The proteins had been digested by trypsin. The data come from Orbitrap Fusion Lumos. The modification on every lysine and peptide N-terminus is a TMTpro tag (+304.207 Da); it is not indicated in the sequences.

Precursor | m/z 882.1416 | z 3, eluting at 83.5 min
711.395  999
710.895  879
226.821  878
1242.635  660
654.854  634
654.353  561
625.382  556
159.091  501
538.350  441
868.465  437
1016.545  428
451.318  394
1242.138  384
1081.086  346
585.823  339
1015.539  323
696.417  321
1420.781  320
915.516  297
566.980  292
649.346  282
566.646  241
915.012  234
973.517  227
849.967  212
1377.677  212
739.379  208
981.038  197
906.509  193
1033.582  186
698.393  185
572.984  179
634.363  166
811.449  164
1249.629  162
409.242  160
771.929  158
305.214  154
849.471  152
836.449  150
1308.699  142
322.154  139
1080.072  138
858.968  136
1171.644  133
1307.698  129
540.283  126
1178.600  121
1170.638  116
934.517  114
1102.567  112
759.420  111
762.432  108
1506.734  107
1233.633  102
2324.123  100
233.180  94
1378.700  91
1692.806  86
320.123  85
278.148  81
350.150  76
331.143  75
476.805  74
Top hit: SKQWEGAFEGLTAGVNWR
ID confidence: 0.90
Monoisotopic mass: 2643.4055 Da
Error: -0.9 ppm
Intensity explained: 14%
Bonds covered: 6 of 17
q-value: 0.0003
Residues whose order the peaks leave open: S1-Q3, G6-A7, G10-R18
Labelled peaks: 973.517 is y9 | 1102.567 is y10 | 1249.629 is y11 | 1377.677 is y13 | 1506.734 is y14 | 1692.806 is y15 | 476.805 is b3++ | 634.363 is b5++ | 698.393 is b7++ | 771.929 is b8++ | 836.449 is b9++ | 159.091 is W immonium | 305.214 is tag ion
Further peaks fit a co-eluting peptide: ATGDIATVHHLPPTLMAQWYFGDASSK [z=4] - 451.318 is y1 | 538.350 is y2 | 625.382 is y3 | 649.346 is b4 | 696.417 is y4 | 762.432 is b5 | 811.449 is y5 | 868.465 is y6 | 934.517 is b7 | 1015.539 is y7 | 1033.582 is b8 | 1170.638 is b9 | 1178.600 is y8 | 1307.698 is b10 | 1420.781 is b11